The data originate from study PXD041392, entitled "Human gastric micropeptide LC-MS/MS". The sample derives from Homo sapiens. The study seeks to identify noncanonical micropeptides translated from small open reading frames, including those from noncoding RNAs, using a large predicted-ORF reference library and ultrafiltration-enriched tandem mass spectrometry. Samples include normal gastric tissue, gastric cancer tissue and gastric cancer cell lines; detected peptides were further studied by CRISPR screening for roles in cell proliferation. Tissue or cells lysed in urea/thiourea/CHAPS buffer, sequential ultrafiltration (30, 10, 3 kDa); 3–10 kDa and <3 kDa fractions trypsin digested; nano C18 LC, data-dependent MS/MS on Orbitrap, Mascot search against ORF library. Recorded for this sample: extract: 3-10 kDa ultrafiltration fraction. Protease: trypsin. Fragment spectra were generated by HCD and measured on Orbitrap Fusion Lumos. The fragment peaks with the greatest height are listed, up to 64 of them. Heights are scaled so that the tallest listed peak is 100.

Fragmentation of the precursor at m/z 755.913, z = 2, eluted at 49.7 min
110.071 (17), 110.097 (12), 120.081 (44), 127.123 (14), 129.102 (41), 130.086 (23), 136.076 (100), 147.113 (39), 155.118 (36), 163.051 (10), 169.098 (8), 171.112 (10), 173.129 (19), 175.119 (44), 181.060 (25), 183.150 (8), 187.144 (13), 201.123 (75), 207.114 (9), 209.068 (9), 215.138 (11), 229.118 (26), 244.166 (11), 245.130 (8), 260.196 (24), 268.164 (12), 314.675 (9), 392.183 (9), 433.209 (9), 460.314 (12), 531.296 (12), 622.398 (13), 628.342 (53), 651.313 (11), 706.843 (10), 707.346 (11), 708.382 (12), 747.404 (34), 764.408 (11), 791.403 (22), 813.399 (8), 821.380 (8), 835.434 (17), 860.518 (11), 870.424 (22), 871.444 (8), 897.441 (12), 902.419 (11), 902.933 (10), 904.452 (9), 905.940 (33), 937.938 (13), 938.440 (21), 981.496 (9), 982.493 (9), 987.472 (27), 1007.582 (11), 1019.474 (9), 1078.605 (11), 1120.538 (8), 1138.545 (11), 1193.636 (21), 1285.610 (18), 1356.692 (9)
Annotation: 136.076 immonium Y, 120.081 immonium F, 129.102 y1-18, 147.113 y1, 155.118 b1, 747.404 prec-17(2+), 260.196 y2, 130.086 y1-17, 1193.636 y11, 835.434 b7, 127.123 a1, 460.314 y4, 531.296 y10-17(2+), 1078.605 y10, 651.313 b5, 764.408 b6, 1138.545 b10, 860.518 y8, 1007.582 y9, 1356.692 y12, 904.452 b8-18, 433.209 b3, 1120.538 b10-18
First choice: (+26.02)-KYDAFLASESLIK
Estimated confidence: 85%
Close rivals: -
Mods: an acetaldehyde adduct on the N-terminus
Intensity explained: 43%
Bonds covered: 11 of 12
Source protein: Large ribosomal subunit protein uL1 (RPL10A, P62906)
Residues: 106-118
Species: Homo sapiens
Measured neutral mass: 1509.811 Da